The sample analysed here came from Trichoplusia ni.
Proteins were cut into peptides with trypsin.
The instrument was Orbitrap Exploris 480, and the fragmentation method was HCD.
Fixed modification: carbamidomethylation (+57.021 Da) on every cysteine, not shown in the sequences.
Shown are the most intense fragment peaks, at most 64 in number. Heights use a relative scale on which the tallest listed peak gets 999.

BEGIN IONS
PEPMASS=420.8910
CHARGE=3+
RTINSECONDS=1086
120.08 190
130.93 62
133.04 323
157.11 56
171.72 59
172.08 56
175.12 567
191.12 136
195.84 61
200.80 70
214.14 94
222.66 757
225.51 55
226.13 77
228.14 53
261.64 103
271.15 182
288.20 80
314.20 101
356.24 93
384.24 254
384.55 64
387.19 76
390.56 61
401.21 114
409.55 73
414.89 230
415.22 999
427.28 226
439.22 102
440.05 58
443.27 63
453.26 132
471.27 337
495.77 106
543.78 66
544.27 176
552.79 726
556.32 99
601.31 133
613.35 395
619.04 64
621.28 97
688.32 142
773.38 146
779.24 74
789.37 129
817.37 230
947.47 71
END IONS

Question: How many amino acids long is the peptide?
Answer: A total of 10 residues.

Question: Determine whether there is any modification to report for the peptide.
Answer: No modification to report.

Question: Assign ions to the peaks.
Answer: 175.12 is y1, 222.66 is y3²⁺, 439.22 is y7²⁺, 495.77 is y8²⁺, 552.79 is y9²⁺, 271.15 is b2, 384.24 is b3, 471.27 is b4, 688.32 is b6, 817.37 is b7, 543.78 is b9²⁺, 157.11 is y1-H2O, 314.20 is y2-NH3, 427.28 is y3-NH3, 214.14 is y3-NH3²⁺, 556.32 is y4-NH3, 613.35 is y5-NH3, 773.38 is y6-NH3, 387.19 is y6-NH3²⁺, 544.27 is y9-NH3²⁺, 453.26 is b4-H2O, 356.24 is a3, 443.27 is a4, 789.37 is a7, 414.89 is precursor-H2O³⁺, 415.22 is precursor-NH3³⁺, 228.14 is internal-NL, 133.04 is imm C(cam)

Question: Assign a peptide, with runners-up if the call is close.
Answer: RNLSCGELRR
Posterior probability: 0.99

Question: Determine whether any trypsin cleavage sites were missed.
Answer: The number of missed sites is 2: after R1 and R9.